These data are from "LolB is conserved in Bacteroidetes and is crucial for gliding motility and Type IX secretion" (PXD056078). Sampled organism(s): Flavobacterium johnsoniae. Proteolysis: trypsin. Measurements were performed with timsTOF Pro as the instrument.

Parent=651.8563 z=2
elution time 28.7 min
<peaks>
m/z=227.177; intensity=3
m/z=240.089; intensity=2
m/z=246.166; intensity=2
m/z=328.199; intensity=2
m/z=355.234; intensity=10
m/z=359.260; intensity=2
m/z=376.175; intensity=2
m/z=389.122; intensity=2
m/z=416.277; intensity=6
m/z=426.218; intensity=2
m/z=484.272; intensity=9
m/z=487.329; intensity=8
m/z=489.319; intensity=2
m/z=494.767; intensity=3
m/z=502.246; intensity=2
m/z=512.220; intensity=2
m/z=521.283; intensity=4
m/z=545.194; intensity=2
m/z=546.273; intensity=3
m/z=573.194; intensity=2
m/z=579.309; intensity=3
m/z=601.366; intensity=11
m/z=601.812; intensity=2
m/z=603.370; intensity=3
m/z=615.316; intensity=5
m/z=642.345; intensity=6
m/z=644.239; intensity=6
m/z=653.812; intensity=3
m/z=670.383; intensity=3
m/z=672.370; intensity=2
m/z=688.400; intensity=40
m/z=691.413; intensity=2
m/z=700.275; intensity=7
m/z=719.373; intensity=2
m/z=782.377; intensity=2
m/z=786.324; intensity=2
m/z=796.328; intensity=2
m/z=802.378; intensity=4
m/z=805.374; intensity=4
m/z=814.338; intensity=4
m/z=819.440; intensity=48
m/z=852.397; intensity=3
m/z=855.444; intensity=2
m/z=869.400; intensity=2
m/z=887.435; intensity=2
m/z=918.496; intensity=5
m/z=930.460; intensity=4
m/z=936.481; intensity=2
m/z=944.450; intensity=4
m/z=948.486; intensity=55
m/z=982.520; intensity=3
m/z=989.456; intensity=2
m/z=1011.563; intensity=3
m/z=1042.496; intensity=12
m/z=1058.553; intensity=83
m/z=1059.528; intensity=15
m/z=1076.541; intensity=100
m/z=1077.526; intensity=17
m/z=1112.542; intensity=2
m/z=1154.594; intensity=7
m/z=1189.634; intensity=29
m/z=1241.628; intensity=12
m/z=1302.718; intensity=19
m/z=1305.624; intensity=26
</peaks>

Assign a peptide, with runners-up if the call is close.
IIQEMSNAGIVK 99%

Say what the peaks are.
1076.54,y10
948.49,y9
819.44,y8
688.40,y7
1189.63,y11
1302.72,precursor
1059.53,y10-NH3
601.37,y6
355.23,b3
484.27,b4
487.33,y5
615.32,b5
944.45,b9
930.46,y9-H2O
227.18,b2
670.38,y7-H2O
887.44,b8
359.26,y3